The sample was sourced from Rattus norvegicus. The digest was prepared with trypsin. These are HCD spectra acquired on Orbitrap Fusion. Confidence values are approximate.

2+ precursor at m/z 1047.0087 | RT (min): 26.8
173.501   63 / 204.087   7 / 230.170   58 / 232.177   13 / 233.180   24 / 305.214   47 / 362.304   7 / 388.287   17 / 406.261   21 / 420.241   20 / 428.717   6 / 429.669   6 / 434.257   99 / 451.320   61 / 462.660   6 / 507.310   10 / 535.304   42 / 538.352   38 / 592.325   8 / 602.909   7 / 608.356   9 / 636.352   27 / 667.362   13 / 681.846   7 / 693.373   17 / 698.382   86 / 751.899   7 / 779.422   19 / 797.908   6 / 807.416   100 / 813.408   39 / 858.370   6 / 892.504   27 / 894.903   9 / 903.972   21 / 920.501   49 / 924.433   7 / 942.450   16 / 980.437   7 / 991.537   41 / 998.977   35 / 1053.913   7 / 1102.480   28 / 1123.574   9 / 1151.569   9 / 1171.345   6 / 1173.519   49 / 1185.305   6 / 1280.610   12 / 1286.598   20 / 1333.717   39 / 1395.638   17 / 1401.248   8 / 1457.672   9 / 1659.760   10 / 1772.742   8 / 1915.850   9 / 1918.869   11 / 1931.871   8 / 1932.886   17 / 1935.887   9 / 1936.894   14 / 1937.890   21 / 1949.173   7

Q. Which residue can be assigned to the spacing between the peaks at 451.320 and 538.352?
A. The gap is 87.032, which matches serine (S), residue mass 87.032.

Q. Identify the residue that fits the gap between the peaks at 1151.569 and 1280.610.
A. gap=129.041; residue=glutamate (E); residue mass=129.043

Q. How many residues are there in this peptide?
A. The peptide is 13 residues long.

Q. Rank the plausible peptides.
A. [+304.2071]-ETTGNIAC[+57.0215]EDC[+57.0215]SK[+304.2071]
Confidence: 99%

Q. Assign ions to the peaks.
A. 451.320 y1, 538.352 y2, 698.382 y3, 813.408 y4, 942.450 y5, 1102.480 y6, 1173.519 y7, 1286.598 y8, 1457.672 y10, 1659.760 y12, 434.257 b1, 535.304 b2, 636.352 b3, 693.373 b4, 807.416 b5, 920.501 b6, 991.537 b7, 1151.569 b8, 1280.610 b9, 1395.638 b10, 924.433 y5-H2O, 406.261 a1, 507.310 a2, 608.356 a3, 779.422 a5, 892.504 a6, 1123.574 a8, 305.214 tag ion

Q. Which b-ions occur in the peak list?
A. b1, b2, b3, b4, b5, b6, b7, b8, b9 and b10.

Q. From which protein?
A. Voltage-dependent calcium channel subunit alpha-2/delta-3 (Cacna2d3, Q8CFG5), residues 978 to 990.

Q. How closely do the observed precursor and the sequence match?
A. The error is -1.6 ppm, given a calculated m/z of 1047.0104.

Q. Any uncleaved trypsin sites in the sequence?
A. Missed cleavages: none.